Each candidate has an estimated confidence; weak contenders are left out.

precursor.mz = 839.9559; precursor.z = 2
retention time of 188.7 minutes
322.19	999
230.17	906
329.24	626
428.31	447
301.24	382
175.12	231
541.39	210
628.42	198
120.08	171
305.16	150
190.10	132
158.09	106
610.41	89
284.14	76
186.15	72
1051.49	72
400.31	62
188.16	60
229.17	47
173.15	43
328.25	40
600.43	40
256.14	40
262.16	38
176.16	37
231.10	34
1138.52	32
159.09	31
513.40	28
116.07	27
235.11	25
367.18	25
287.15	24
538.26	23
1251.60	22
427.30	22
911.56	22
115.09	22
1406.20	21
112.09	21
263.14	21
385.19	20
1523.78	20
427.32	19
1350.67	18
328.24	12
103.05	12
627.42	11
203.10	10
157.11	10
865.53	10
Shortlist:
#1 [+229.1629]-VVLSPWTETDFR - 99%
PTMs: a TMT 6/10/11-plex tag on the N-terminus
Formula: C75[13C]4H120N17[15N]O22
Theoretical neutral mass: 1677.8929 Da
Error: +2.6 ppm
Intensity explained: 88%
Neutral mass: 1677.897 Da
Explained peaks: Imm-R-NH3 112.09 | Imm-F 120.08 | y1-H2O 157.11 | y1-NH3 158.09 | Imm-W 159.09 | y1 175.12 | int. TE-CO 203.10 | tag ion 230.17 | int. TE 231.10 | int. PW-CO 256.14 | int. PW 284.14 | a1 301.24 | y2-NH3 305.16 | y2 322.19 | b1 329.24 | int. PWT-H2O 367.18 | int. PWT 385.19 | a2 400.31 | b2 428.31 | a3 513.40 | y4 538.26 | b3 541.39 | a4 600.43 | b4-H2O 610.41 | b4 628.42 | b6 911.56 | y8 1051.49 | y9 1138.52 | y10 1251.60 | y11 1350.67

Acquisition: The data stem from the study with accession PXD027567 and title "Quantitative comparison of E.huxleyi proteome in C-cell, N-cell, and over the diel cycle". Derived from Emiliania huxleyi. For digestion, trypsin was used. Instrument and fragmentation method: Q Exactive HF, HCD.